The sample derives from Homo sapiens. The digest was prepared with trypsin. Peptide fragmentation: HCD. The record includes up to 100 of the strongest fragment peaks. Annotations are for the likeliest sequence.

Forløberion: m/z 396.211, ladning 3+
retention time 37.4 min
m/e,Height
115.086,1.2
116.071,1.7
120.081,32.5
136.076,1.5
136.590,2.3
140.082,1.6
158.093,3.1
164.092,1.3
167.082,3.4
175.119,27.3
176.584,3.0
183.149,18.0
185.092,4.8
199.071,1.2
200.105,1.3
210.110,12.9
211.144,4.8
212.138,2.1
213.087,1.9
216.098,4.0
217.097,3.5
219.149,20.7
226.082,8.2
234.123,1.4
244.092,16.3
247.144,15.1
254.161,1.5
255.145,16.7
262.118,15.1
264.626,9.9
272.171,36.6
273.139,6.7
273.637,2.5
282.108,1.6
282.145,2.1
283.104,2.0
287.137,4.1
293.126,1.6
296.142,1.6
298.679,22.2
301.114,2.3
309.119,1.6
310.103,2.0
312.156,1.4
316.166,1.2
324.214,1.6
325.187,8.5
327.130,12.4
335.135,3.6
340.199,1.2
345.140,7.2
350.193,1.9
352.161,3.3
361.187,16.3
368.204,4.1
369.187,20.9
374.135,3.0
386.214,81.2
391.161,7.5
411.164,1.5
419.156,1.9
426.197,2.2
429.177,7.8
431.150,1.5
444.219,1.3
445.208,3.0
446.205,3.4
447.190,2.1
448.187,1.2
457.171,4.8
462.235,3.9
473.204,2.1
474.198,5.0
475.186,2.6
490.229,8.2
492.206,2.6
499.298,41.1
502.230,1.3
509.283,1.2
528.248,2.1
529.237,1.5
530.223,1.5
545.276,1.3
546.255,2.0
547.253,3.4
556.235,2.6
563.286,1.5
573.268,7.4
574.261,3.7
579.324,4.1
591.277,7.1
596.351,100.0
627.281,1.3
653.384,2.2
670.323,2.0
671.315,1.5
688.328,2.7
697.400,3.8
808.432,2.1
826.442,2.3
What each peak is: y1 at 175.119; y2 at 272.171; y2++ at 136.590; y3 at 386.214; y4 at 499.298; y5 at 596.351; y5++ at 298.679; y6 at 697.400; y7 at 826.442; b2 at 247.144; b3 at 361.187; b4 at 490.229; b5 at 591.277; b6 at 688.328; y1-NH3 at 158.093; y2-H2O at 254.161; y2-NH3 at 255.145; y3-H2O at 368.204; y3-NH3 at 369.187; y5-NH3 at 579.324; y6-H2O++ at 340.199; y7-H2O at 808.432; y8-NH3++ at 462.235; b4-NH3 at 473.204; b5-H2O at 573.268; b6-H2O at 670.323; a2 at 219.149; a5 at 563.286; PI-CO internal at 183.149; PI internal at 211.144; NE-CO internal at 216.098; NE-H2O internal at 226.082; FN-CO internal at 234.123; NE internal at 244.092; FN internal at 262.118; PIN internal at 325.187; NET-H2O internal at 327.130; NET internal at 345.140; FNE internal at 391.161; FNET internal at 492.206; imm. F at 120.081
What it could be:
1) VFNETPINPR 0.99
Modified residues: none | Calculated monoisotopic mass: 1185.6142 Da | Explained intensity: 79% | Bond coverage: 8 of 9 | Protein: Coatomer subunit gamma-1 (COPG1, Q9Y678) | Position in protein: 33-42 | Organism: Homo sapiens | Residues the ladder does not order: V1-F2